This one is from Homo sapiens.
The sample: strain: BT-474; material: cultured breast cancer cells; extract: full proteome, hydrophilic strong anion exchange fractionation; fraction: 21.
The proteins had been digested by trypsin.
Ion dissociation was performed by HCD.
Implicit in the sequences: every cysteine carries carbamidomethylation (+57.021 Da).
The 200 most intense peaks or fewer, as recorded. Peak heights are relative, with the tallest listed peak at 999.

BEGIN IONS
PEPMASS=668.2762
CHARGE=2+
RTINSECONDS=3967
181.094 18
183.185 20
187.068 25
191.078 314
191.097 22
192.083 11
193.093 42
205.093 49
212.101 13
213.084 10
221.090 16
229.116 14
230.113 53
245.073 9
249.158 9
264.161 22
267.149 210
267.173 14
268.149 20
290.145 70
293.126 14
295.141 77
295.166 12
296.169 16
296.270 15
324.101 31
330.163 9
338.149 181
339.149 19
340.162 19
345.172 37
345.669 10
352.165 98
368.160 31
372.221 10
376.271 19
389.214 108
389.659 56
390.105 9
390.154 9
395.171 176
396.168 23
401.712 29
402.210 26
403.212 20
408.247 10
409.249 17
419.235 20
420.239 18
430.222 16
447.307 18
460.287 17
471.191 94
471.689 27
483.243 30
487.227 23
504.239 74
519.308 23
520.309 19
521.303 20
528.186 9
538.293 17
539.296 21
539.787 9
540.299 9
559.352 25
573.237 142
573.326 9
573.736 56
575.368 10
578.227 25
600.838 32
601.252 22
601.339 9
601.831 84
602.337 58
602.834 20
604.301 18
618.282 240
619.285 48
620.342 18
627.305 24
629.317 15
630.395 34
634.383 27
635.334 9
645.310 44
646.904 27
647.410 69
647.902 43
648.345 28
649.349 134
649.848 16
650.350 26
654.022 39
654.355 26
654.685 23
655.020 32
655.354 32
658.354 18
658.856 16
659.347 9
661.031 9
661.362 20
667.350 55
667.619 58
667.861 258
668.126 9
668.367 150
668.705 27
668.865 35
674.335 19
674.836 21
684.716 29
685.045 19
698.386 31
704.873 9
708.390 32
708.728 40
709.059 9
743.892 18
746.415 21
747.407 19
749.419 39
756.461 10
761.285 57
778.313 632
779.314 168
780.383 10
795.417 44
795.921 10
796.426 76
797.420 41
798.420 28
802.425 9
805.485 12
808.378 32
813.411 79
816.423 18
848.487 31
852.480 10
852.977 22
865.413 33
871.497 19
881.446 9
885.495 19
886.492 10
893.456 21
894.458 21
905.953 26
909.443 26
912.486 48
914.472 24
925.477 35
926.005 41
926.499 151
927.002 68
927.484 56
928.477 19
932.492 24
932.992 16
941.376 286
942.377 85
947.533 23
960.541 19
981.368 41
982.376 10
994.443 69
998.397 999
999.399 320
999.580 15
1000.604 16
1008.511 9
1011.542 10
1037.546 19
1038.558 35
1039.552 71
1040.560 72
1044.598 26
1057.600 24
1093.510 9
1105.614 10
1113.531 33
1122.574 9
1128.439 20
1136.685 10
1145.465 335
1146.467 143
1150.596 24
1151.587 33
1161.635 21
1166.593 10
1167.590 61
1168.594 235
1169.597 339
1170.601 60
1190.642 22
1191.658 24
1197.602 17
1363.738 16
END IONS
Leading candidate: [Carbamyl]-FFGYCNDVDR
Estimated confidence: confident, 99%
Calculated mass: 1334.5350 Da
Precursor error: +2.1 ppm
Share of listed intensity explained: 43%
From protein: COX assembly mitochondrial protein 2 homolog (CMC2, Q9NRP2)
Position in protein: 33-42
Organism: Homo sapiens
Residues whose order the peaks leave open: D9-R10
Assigned peaks: 221.090 GY internal, 290.145 y2+, 324.101 YC internal, 338.149 b2+, 339.149 b2+ iso1, 368.160 FGY internal, 389.214 y3+, 389.659 y6++, 390.105 CND internal, 395.171 b3+, 471.191 y7++, 471.689 y7++ iso1, 504.239 y4+, 528.186 FGYC internal, 573.237 y9++, 573.736 y9++ iso1, 601.252 y5-NH3+, 618.282 y5+, 619.285 y5+ iso1, 761.285 y6-NH3+, 778.313 y6+, 779.314 y6+ iso1, 941.376 y7+, 942.377 y7+ iso1, 981.368 y8-NH3+, 982.376 y8-NH3+ iso1, 998.397 y8+, 999.399 y8+ iso1, 1128.439 y9-NH3+, 1145.465 y9+, 1146.467 y9+ iso1